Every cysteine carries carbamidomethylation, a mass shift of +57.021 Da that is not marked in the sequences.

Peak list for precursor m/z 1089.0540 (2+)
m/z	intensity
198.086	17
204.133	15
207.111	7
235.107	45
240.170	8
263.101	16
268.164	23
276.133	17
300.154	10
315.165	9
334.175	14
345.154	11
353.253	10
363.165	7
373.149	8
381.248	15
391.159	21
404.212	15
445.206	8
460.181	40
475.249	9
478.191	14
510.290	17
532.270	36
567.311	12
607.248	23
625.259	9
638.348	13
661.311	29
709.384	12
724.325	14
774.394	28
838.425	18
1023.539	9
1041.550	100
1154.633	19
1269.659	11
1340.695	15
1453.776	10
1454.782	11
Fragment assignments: y(2) 204.133; a(2) 235.107; b(2) 263.101; internal-IPG 268.164; internal-FQ 276.133; internal-IAD 300.154; y(3)-H2O 315.165; internal-SFV 334.175; a(3) 363.165; b(3)-H2O 373.149; internal-IPGI 381.248; b(3) 391.159; y(4) 404.212; b(4)-H2O 460.181; y(5) 475.249; b(4) 478.191; internal-PGIIE 510.290; y(6) 532.270; internal-PGIIEG 567.311; b(5)-H2O 607.248; b(5) 625.259; y(7) 661.311; b(6) 724.325; y(8) 774.394; y(11)-H2O 1023.539; y(11) 1041.550; y(12) 1154.633; y(13) 1269.659; y(14) 1340.695; y(15) 1453.776; y(15) iso1 1454.782
Call: DFQSFVIADIPGIIEGAAEGK (confidence 99%)
Elemental formula: C99H153N23O32; Explained intensity: 86%; Backbone bonds with an ion: 15 of 20; From protein: GTPase Obg (obg, A5FMX0); Residues: 208-228; Neutral mass: 2176.093 Da

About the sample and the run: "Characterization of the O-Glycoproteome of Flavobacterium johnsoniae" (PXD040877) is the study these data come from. The sample analysed here came from Flavobacterium johnsoniae UW101. Recorded for this sample: strain: UW101; material: soluble fraction; extract: SDS-PAGE gel bands, trypsin digest. The sample was digested using trypsin. MS used: Orbitrap Fusion Lumos.